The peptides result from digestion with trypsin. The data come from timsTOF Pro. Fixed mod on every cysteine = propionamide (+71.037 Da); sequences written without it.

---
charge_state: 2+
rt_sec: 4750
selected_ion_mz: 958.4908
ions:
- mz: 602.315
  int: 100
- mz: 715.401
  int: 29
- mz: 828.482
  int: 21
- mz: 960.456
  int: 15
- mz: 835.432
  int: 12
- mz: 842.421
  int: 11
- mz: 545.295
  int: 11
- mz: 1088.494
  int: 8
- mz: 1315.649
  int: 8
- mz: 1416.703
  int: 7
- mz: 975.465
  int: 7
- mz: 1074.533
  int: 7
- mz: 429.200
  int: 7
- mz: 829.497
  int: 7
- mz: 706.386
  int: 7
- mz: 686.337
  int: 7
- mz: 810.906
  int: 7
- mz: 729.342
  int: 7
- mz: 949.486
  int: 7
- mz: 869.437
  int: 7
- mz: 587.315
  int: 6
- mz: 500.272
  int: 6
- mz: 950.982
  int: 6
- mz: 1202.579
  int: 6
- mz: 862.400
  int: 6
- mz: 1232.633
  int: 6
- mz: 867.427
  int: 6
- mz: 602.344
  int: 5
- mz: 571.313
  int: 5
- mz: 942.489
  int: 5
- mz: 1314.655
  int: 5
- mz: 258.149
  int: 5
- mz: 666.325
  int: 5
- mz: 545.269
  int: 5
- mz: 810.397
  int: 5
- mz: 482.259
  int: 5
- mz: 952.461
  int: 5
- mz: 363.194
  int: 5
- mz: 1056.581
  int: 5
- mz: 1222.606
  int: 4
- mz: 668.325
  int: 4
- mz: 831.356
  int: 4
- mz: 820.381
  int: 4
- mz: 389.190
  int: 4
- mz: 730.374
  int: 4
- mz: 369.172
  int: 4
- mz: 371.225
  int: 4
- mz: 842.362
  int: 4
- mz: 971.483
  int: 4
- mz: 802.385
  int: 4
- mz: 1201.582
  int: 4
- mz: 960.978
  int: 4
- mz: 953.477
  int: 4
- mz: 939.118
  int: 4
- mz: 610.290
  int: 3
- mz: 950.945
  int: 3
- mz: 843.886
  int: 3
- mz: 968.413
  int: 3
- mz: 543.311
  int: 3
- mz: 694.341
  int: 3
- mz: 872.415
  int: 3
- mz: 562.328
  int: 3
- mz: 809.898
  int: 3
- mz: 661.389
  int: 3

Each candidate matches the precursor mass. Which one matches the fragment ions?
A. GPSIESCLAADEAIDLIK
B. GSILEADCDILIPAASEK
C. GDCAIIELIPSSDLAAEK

Option B: GSILEADCDILIPAASEK. The number of matched b and y ions is 0 for A, 14 for B and 0 for C.

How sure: confident
What each peak is: y6 602.315, y7 715.401, y8 828.482, b10 1088.494, b12 M+1 1315.649, y13 1416.703, internal-LEAD 429.200, b7 686.337, parent-H2O++ 949.486, b5 500.272, b6 571.313, b12 1314.655, b3 258.149, b5-H2O 482.259, y3 363.194, y10 1056.581, b7-H2O 668.325, b4 371.225, b8-H2O 842.362, b11 1201.582, a6 543.311